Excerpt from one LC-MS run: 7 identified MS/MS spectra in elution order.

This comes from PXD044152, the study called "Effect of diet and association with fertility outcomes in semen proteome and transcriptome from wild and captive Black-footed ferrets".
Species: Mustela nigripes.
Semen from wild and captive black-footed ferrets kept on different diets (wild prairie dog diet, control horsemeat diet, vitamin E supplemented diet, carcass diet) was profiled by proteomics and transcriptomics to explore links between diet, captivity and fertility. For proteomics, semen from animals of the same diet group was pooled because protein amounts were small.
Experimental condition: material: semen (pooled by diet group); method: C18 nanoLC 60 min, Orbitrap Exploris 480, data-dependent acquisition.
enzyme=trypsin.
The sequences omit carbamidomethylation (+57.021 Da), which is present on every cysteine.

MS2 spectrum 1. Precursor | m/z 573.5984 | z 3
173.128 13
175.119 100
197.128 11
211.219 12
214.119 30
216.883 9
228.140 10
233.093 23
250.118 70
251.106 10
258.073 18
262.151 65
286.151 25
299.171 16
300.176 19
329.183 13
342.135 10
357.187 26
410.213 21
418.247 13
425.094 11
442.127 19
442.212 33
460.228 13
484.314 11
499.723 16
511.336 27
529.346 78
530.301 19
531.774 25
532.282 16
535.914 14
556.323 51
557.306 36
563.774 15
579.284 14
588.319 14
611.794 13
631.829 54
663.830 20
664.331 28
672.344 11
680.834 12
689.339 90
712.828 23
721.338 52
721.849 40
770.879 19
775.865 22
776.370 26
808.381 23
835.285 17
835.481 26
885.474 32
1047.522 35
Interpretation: NYDSLKDFEEM(+15.99)RR, highly likely
Precursor mass error: +0.2 ppm | Share of listed intensity explained: 29% | Cleavages seen: 5 of 12 | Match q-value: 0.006
Annotated peaks: 175.119 y1, 250.118 a2, 410.213 y6-CH4SO 2+, 442.212 y6 2+, 499.723 y7 2+, 531.774 y8-CH4SO 2+, 563.774 y8 2+, 611.794 y9-NH3 2+, 631.829 y10-CH4SO 2+, 663.830 y10 2+, 664.331 y10 2+ iso1, 672.344 y5-CH4SO, 712.828 y11-NH3 2+

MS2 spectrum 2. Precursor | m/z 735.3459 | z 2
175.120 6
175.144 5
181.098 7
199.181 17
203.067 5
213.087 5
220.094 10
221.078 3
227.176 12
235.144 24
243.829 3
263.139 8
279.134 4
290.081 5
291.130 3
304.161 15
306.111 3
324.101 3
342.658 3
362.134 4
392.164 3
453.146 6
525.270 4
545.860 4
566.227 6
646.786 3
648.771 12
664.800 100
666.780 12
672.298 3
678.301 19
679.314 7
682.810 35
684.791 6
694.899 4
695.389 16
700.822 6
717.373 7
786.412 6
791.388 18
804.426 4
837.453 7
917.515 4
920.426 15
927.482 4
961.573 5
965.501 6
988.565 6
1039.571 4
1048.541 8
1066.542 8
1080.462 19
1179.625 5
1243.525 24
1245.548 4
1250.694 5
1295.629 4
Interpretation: ILYCEISTADER, highly likely
Precursor mass error: -6.5 ppm | Share of listed intensity explained: 30% | Cleavages seen: 7 of 11 | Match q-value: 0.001
Annotated peaks: 175.120 y1, 199.181 a2, 227.176 b2, 304.161 y2, 453.146 internal-YCE, 566.227 internal-LYCE, 678.301 y6, 679.314 b5, 791.388 y7, 920.426 y8, 1080.462 y9, 1243.525 y10

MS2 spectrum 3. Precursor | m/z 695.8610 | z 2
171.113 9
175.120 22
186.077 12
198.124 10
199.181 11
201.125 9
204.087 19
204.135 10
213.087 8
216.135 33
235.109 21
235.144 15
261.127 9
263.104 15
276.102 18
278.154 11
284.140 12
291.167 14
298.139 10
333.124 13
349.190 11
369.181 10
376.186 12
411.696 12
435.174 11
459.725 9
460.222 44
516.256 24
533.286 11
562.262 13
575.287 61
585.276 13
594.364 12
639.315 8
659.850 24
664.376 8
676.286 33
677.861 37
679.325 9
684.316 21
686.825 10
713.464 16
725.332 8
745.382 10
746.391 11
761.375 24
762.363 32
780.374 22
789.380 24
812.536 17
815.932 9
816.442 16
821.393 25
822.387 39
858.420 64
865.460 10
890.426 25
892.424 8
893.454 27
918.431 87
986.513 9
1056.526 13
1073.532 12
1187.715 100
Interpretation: LGFSKPWPEAMK, almost certain
Precursor mass error: -2.9 ppm | Share of listed intensity explained: 20% | Cleavages seen: 6 of 11 | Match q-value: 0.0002
Annotated peaks: 171.113 b2, 261.127 y2-NH3, 278.154 y2, 298.139 internal-PEA, 349.190 y3, 460.222 y4-H2O, 575.287 y5, 816.442 b7, 858.420 y7, 986.513 y8, 1056.526 y9-NH3

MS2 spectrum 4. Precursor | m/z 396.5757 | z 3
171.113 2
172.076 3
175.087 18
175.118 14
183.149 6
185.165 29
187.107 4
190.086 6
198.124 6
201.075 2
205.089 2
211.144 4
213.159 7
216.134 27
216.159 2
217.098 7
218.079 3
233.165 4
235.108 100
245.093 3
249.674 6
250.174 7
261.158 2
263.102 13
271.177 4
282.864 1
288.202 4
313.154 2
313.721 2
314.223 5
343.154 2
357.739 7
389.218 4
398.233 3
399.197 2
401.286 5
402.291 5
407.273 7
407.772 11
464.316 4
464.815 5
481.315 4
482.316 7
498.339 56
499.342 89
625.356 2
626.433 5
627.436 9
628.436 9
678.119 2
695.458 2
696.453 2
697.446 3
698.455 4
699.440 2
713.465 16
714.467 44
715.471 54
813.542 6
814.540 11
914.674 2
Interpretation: DFIVSKPILR, almost certain
Precursor mass error: -1.8 ppm | Share of listed intensity explained: 35% | Cleavages seen: 7 of 9 | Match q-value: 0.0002
Annotated peaks: 175.118 y1, 235.108 a2, 245.093 b2-H2O, 249.674 y4 2+, 263.102 b2, 271.177 y2-NH3, 288.202 y2, 313.721 y5 2+, 401.286 y3, 481.315 y4-NH3, 498.339 y4, 626.433 y5, 695.458 y6-H2O, 713.465 y6

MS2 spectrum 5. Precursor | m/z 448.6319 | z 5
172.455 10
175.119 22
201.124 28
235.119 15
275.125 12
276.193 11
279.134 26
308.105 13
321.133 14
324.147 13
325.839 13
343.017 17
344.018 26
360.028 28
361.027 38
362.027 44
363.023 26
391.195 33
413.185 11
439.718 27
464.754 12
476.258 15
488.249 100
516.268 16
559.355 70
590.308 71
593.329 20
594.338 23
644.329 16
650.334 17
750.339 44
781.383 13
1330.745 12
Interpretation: WHLGVGPEGAFLPPHQGFHR, highly likely
Precursor mass error: -0.2 ppm | Share of listed intensity explained: 34% | Cleavages seen: 9 of 19 | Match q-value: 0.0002
Annotated peaks: 175.119 y1, 324.147 b2, 325.839 y8 3+, 391.195 y6 2+, 439.718 y7 2+, 488.249 y8 2+, 516.268 y4, 593.329 b5, 644.329 y5, 650.334 b6, 781.383 y6

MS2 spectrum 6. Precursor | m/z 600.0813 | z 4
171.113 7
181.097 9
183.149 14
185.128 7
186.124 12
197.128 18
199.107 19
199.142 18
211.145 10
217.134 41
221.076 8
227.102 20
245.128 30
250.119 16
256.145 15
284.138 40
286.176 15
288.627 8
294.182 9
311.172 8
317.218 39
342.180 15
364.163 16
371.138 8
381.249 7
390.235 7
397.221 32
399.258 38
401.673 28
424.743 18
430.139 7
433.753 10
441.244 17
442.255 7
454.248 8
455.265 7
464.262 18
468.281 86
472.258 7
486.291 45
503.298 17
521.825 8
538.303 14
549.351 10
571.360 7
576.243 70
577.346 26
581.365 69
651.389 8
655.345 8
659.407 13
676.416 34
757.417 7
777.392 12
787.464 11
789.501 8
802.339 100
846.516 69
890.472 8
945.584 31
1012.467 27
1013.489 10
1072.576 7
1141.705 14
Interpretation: AVVHGIVLGVPVPFPIPEPDGCK, almost certain
Precursor mass error: +1.4 ppm | Share of listed intensity explained: 41% | Cleavages seen: 13 of 22 | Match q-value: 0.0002
Annotated peaks: 171.113 b2, 288.627 y5 2+, 294.182 internal-PVP, 342.180 internal-PFP, 364.163 y3, 401.673 y7 2+, 430.139 internal-PDGC, 455.265 internal-PFPI, 464.262 b5, 521.825 b11 2+, 538.303 internal-PVPFP, 549.351 a6, 571.360 b12 2+, 576.243 y5, 577.346 b6, 651.389 internal-PVPFPI, 676.416 b7, 789.501 b8, 802.339 y7, 846.516 b9, 945.584 b10, 1012.467 y9, 1141.705 b12

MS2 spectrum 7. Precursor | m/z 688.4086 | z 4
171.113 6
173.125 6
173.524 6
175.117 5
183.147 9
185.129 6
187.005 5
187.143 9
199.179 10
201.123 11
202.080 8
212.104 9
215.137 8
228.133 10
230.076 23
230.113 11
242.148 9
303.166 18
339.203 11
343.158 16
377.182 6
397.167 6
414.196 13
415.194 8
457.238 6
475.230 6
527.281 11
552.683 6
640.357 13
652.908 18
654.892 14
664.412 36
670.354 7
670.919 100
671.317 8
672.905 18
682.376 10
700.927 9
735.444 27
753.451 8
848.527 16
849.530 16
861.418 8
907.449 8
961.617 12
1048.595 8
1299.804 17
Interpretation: NDLALLLLQEVQTPIQLLAPLGHLK, almost certain
Precursor mass error: -1.9 ppm | Share of listed intensity explained: 39% | Cleavages seen: 12 of 24 | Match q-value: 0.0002
Annotated peaks: 202.080 a2, 230.076 b2, 339.203 internal-PIQ, 343.158 b3, 397.167 b4-NH3, 414.196 b4, 527.281 b5, 640.357 b6, 664.412 y6, 700.927 y13 2+, 735.444 y7, 753.451 b7, 848.527 y8, 849.530 y8 iso1, 961.617 y9, 1299.804 y12